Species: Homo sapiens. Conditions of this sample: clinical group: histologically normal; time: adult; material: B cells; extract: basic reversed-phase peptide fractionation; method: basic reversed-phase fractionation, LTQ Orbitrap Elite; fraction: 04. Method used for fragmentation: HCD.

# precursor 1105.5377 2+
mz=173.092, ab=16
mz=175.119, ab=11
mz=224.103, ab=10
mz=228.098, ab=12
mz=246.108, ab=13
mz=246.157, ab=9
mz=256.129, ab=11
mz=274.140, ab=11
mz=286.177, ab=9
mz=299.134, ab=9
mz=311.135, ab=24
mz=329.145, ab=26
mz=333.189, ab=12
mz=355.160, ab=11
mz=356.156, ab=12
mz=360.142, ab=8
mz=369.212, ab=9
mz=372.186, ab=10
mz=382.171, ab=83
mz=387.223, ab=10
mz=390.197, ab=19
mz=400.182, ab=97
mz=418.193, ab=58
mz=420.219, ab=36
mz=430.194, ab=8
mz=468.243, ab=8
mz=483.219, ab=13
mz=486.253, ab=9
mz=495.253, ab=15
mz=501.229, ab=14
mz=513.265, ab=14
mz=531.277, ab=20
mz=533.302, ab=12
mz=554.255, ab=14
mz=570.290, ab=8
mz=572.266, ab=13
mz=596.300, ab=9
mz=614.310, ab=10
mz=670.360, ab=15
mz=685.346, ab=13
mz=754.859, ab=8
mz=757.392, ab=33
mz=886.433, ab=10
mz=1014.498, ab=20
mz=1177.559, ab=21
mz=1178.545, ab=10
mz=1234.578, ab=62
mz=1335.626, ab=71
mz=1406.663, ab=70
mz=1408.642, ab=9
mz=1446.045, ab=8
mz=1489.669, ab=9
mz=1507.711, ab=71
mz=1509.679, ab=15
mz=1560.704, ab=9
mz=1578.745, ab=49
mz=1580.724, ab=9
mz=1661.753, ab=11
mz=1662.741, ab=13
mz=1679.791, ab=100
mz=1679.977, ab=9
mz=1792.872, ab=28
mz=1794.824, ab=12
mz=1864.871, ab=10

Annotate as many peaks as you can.
ion	m/z
int. TA	173.092
y1	175.119
b3-H2O	228.098
b3	246.108
y2	246.157
int. TTA-H2O	256.129
int. TTA	274.140
int. TAI	286.177
b4-H2O	329.145
y3	333.189
int. TTAI	387.223
a5	390.197
b5-H2O	400.182
b5	418.193
y4	420.219
b6-H2O	513.265
b6	531.277
y5	533.302
b7-H2O	614.310
y6	670.360
b8-H2O	685.346
y7	757.392
y8	886.433
y9	1014.498
y10	1177.559
y11	1234.578
y12	1335.626
y13	1406.663
y14	1507.711
y15	1578.745
y16	1679.791
y17	1792.872

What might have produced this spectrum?
SGTTAITATATGYQESHLSSAR, 0.99

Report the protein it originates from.
Nuclear pore membrane glycoprotein 210 (NUP210, Q8TEM1), residues 851 to 872.

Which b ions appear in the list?
b3, b5 and b6.

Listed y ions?
y1, y2, y3, y4, y5, y6, y7, y8, y9, y10, y11, y12, y13, y14, y15, y16 and y17.